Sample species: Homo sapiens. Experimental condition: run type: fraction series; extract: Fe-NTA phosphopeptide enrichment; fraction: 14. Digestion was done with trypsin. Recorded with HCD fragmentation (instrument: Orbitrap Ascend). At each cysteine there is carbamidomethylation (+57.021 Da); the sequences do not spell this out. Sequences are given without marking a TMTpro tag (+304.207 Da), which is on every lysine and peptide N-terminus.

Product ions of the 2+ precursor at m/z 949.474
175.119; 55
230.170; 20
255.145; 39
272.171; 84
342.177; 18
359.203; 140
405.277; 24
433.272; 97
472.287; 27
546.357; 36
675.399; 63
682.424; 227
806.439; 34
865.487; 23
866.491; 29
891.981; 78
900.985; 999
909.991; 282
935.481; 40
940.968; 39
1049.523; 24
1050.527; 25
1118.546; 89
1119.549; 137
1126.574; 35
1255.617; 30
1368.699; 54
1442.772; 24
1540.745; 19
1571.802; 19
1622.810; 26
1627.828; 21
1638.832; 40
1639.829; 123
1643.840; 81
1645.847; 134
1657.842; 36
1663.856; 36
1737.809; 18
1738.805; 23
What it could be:
1. QLEMENS[+79.9663]PLLSPR (high, 99%)
Elemental formula: C72[13C]7H134N19[15N]2O28PS
Theoretical neutral mass: 1896.9341 Da
Intensity explained: 32%
Bonds covered: 11 of 12
Protein match: Band 4.1-like protein 5 (EPB41L5, Q9HCM4)
Residues whose order the peaks leave open: P8-L9
Marked peaks: 175.119 is y1+, 272.171 is y2+, 359.203 is y3+, 472.287 is y4+, 682.424 is y6+, 433.272 is b1+, 546.357 is b2+, 675.399 is b3+, 806.439 is b4+, 935.481 is b5+, 1049.523 is b6+, 255.145 is y2-NH3+, 342.177 is y3-NH3+, 865.487 is y8-H3PO4+, 1118.546 is b7-H3PO4+, 405.277 is a1+, 940.968 is p-NH3++, 1050.527 is b6+ 13C